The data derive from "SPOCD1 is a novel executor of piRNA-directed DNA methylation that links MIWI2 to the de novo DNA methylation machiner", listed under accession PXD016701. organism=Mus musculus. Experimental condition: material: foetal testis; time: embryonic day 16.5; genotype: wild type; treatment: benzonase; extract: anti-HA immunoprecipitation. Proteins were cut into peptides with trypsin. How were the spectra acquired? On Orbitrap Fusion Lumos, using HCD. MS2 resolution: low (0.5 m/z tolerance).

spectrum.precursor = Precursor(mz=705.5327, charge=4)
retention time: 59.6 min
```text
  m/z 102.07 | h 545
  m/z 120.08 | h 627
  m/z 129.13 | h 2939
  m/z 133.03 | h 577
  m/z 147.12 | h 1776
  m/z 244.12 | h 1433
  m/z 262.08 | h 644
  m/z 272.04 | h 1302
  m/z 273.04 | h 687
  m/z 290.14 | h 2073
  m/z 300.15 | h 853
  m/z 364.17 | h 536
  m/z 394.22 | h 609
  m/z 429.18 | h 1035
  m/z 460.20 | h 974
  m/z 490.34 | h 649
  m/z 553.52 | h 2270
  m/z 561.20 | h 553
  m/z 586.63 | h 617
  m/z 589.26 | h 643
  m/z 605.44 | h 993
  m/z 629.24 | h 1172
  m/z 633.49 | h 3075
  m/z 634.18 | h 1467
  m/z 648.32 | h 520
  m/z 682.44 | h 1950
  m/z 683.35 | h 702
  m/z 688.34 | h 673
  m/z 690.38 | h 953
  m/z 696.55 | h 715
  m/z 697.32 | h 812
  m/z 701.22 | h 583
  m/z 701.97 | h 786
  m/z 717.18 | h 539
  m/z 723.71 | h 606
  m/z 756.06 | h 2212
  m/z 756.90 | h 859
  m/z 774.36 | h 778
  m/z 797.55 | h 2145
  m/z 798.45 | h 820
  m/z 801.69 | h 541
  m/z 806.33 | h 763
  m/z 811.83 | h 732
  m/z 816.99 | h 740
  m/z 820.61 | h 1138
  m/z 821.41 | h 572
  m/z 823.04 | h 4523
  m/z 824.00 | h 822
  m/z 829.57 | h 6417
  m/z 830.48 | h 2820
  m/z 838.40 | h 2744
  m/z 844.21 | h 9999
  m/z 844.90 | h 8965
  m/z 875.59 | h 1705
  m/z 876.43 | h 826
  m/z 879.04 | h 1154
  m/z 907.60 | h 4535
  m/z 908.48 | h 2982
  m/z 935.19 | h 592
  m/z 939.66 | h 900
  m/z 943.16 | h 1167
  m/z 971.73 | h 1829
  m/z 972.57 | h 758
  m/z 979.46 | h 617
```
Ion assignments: y22^3+ (844.21), y13^2+ (829.57), y15^2+ (907.60), y1-18 (129.13), y13^3+ (553.52), y12^2+ (756.06), b2 (290.14), y11^2+ (682.44), y17^2+ (971.73), y1 (147.12), b2-18 (272.04), y16^3+ (629.24), y16^2+ or b17^2+ (943.16), y14^2+ (879.04), y6 or y13-18^2+ (820.61), y15^3+ (605.44), a6 (690.38), a2 (262.08), b5 (589.26), imm(F) (120.08), b8 (935.19), a5 (561.20), a1 (102.07), y3 (364.17)
First choice: EC[Carbamidomethyl]PSDEC[Carbamidomethyl]GAGVFM[Oxidation]GSHFDRHYC[Carbamidomethyl]GK
Match confidence: near certain, 99%
Formula: C116H167N35O40S4; Calculated mass: 2818.0992 Da; Error: +0.9 ppm; Backbone bonds with an ion: 11 of 23; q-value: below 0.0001; Stretches of unproven order: E1-C2, P3-D5, E6-C7, G14-Y21, C22-G23